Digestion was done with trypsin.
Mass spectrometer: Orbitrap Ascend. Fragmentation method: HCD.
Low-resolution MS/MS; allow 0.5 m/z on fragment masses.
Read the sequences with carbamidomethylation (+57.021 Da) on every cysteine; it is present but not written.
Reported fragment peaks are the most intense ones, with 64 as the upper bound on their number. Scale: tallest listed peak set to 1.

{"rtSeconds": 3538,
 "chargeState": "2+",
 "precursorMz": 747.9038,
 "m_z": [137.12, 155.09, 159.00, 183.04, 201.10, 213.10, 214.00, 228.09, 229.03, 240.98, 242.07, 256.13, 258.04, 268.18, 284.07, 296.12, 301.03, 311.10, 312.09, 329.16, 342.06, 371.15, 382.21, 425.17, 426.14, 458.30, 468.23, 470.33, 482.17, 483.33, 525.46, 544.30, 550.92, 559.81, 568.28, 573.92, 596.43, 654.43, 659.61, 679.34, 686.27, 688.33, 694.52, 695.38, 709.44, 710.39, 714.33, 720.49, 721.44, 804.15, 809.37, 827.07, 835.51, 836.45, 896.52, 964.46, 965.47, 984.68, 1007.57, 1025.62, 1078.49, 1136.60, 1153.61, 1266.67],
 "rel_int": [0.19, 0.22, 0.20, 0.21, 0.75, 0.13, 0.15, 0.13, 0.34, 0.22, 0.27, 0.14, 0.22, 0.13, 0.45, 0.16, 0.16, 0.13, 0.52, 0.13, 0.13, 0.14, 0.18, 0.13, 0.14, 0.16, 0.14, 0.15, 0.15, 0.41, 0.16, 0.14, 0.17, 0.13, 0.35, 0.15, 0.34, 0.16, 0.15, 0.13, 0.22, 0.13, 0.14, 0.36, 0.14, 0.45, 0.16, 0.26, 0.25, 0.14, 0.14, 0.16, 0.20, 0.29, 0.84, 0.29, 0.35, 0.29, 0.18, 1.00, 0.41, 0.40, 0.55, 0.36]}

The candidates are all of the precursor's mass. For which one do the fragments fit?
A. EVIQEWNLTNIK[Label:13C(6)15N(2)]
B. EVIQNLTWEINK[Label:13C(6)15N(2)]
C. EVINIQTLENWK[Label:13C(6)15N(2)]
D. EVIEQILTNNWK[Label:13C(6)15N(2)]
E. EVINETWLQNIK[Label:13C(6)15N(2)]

Option A, EVIQEWNLTNIK[Label:13C(6)15N(2)].

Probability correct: 0.99
Fragment assignments: 137.12 y1-18, 155.09 y1, 159.00 W immonium, 201.10 a2, 229.03 b2, 268.18 y2, 342.06 b3, 382.21 y3, 470.33 b4, 483.33 y4, 596.43 y5, 710.39 y6, 896.52 y7, 1007.57 y8-18, 1025.62 y8, 1136.60 y9-17, 1153.61 y9, 1266.67 y10